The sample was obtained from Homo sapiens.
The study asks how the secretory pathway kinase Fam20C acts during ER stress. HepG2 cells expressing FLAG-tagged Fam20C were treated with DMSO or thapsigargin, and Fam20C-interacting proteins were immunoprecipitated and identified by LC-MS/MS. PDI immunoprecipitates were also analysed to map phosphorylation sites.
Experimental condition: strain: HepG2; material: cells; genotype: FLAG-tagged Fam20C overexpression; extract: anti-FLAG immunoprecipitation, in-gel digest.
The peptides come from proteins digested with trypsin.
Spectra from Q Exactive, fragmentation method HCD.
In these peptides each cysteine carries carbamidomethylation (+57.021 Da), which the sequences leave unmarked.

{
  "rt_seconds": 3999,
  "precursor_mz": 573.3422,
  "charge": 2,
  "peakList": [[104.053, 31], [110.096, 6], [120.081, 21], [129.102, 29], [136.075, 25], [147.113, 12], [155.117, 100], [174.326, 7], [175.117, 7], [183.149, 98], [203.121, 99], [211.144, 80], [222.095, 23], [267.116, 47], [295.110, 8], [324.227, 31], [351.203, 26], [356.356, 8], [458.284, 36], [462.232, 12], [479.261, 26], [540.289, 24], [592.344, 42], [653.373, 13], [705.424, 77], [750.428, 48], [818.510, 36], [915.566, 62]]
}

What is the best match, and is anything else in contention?
VMPLIIQGFK
Assignment confidence: very strong

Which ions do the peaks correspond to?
[(104.053, "imm M"), (120.081, "imm F"), (129.102, "y1-H2O+"), (147.113, "y1+"), (183.149, "int PL-CO"), (203.121, "a2+"), (211.144, "int PL"), (324.227, "int PLI"), (351.203, "y3+"), (458.284, "y8++"), (462.232, "y4-NH3+"), (479.261, "y4+"), (592.344, "y5+"), (705.424, "y6+"), (818.510, "y7+"), (915.566, "y8+")]